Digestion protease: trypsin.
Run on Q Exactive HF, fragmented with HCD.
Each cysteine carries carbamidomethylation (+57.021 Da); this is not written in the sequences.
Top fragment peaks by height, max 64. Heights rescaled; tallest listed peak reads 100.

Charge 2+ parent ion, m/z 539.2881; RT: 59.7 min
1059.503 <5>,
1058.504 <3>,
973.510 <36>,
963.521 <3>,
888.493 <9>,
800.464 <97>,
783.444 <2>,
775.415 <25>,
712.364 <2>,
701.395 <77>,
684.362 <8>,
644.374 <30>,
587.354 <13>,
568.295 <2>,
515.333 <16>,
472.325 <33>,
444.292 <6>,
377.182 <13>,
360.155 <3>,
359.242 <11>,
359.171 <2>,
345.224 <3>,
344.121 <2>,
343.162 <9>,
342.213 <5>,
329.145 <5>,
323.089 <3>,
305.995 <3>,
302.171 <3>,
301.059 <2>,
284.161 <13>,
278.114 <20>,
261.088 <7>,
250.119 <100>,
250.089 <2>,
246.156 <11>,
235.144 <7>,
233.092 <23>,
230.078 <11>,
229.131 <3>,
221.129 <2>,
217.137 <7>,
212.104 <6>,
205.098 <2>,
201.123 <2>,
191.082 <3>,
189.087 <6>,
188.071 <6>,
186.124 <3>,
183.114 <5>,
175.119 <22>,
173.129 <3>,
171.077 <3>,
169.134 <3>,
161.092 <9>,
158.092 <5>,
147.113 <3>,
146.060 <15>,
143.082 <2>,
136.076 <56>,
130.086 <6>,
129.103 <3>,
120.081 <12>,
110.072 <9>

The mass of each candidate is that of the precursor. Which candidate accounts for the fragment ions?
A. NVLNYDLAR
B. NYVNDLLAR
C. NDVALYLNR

B
Matching b and y ions: 4 for A, 10 for B and 4 for C.

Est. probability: 0.99
Interpreted peaks:
| m/z | ion |
|---|---|
| 175.119 | y1 |
| 246.156 | y2 |
| 359.242 | y3 |
| 472.325 | y4 |
| 587.354 | y5 |
| 701.395 | y6 |
| 800.464 | y7 |
| 963.521 | y8 |
| 278.114 | b2 |
| 377.182 | b3 |
| 158.092 | y1-NH3 |
| 229.131 | y2-NH3 |
| 342.213 | y3-NH3 |
| 684.362 | y6-NH3 |
| 783.444 | y7-NH3 |
| 261.088 | b2-NH3 |
| 359.171 | b3-H2O |
| 360.155 | b3-NH3 |
| 250.119 | a2 |
| 230.078 | internal-ND |
| 329.145 | internal-VND |
| 343.162 | internal-NDL |
| 136.076 | Imm-Y |